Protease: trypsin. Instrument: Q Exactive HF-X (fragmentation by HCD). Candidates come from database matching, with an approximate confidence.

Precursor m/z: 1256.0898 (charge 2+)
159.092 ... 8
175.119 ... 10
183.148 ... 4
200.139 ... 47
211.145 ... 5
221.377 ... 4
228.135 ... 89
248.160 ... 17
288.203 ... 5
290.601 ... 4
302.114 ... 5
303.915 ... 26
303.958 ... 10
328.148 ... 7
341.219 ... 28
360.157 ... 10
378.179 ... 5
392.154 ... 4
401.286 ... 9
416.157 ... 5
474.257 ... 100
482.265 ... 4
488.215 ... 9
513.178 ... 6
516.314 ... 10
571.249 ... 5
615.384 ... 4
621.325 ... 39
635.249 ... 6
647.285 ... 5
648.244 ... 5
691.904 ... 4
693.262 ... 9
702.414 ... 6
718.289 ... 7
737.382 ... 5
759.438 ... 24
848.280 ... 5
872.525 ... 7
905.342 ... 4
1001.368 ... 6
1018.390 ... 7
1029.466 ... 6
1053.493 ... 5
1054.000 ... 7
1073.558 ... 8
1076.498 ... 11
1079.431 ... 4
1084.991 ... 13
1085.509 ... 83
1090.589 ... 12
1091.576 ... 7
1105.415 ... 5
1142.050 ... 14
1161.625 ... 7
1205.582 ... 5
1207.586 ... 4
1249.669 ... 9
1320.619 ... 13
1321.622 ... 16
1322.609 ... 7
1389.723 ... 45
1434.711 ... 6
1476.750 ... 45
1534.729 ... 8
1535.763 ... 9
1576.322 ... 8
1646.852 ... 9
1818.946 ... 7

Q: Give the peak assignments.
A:
imm(W): 159.092
y1: 175.119
y2: 288.203
b2: 302.114
int(NNY): 392.154
y3: 401.286
b3: 416.157
b4-NH3: 513.178
y4: 516.314
y5: 615.384
b5: 693.262
y6: 702.414
y7: 759.438
b7-NH3: 848.280
y8: 872.525
b9-NH3: 1018.390
y9-NH3: 1073.558
y9: 1090.589
b10-NH3: 1105.415
y10: 1161.625
y12: 1389.723
y13: 1476.750
y15: 1646.852

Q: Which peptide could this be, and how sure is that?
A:
- WDNNYGDGISPMAW[+31.9898]IGSVDILR (0.90)

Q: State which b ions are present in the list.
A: b2, b3 and b5.